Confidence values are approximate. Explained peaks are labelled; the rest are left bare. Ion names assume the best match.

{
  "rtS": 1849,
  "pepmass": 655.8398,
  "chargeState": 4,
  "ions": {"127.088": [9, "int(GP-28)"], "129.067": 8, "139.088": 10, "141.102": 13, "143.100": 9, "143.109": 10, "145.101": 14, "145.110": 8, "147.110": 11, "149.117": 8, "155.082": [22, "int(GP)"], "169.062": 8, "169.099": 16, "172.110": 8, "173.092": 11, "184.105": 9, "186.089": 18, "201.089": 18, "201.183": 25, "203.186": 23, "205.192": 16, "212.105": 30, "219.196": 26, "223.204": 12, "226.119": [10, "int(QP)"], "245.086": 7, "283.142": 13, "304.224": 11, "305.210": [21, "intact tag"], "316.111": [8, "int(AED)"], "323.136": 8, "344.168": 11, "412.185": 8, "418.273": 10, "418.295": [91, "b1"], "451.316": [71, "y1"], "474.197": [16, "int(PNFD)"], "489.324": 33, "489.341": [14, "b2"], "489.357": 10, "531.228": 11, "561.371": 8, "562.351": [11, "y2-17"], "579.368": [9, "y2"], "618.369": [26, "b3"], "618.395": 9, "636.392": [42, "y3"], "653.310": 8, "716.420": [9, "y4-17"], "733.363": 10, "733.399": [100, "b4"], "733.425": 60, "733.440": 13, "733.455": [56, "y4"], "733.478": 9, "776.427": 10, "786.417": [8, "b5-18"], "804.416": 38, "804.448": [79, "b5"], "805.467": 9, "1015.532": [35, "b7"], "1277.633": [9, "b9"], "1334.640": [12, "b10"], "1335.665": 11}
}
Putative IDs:
* [iTRAQ8plex]-LAEDAPNFDGPAAEGQPGQK[iTRAQ8plex] (prob. 99%)
Mods: an iTRAQ 8-plex tag on the N-terminus and an iTRAQ 8-plex tag on K20
Calculated monoisotopic mass: 2619.3390 Da
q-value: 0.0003
Protein match: Eukaryotic translation initiation factor 4 gamma 2 (EIF4G2, A0ABI7YNH9)
Position in protein: 139-158

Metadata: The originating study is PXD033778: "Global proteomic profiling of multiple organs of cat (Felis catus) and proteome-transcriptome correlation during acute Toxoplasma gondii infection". Organism(s): Felis catus. Sample details: time: 7 days post-infection. Protein cleavage by trypsin. Data were collected on TripleTOF 5600.